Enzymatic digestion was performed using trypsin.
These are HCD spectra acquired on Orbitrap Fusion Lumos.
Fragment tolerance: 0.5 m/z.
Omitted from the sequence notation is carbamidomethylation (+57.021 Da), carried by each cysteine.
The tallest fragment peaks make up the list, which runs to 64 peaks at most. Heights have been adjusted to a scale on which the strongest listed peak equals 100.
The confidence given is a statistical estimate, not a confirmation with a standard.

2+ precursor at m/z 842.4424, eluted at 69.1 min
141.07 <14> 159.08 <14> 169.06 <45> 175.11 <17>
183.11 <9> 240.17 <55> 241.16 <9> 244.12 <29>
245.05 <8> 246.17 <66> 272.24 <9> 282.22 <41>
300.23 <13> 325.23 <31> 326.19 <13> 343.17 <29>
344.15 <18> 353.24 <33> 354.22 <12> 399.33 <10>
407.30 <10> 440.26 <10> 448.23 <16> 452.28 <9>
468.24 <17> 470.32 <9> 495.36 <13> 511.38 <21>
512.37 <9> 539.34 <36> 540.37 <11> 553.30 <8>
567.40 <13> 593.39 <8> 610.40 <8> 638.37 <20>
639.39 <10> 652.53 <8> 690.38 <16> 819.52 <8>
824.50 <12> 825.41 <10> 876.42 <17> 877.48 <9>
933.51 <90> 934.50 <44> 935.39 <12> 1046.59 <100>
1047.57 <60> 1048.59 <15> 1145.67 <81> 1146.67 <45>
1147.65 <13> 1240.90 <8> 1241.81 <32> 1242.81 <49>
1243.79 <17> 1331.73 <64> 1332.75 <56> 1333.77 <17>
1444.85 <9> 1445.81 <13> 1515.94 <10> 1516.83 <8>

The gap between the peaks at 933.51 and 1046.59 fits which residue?
They sit 113.08 apart, and that matches leucine or isoleucine (L/I) (residue mass 113.08).

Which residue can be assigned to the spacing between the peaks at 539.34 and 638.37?
A difference of 99.03 is observed; it matches valine (V), residue mass 99.07.

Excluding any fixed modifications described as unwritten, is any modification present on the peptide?
No modifications to list.

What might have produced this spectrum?
APALWVLGGELESDAR
Estimated confidence: 99%

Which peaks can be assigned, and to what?
141.07 is a2 | 159.08 is W immonium | 169.06 is b2 | 175.11 is y1 | 240.17 is b3 | 246.17 is y2 | 325.23 is a4 | 343.17 is y3-H2O | 353.24 is b4 | 448.23 is y4 | 511.38 is a5 | 539.34 is b5 | 540.37 is b5 iso1 | 610.40 is a6 | 638.37 is b6 | 639.39 is b6 iso1 | 690.38 is y6 | 819.52 is y7 | 876.42 is y8 | 877.48 is y8 iso1 | 933.51 is y9 | 934.50 is y9 iso1 | 1046.59 is y10 | 1047.57 is y10 iso1 | 1145.67 is y11 | 1146.67 is y11 iso1 | 1331.73 is y12 | 1332.75 is y12 iso1 | 1444.85 is y13 | 1515.94 is y14 | 1516.83 is y14 iso1

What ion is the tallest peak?
Ion: y10. m/z: 1046.59. Corresponds to the last 10 residues (LGGELESDAR), charge 1+.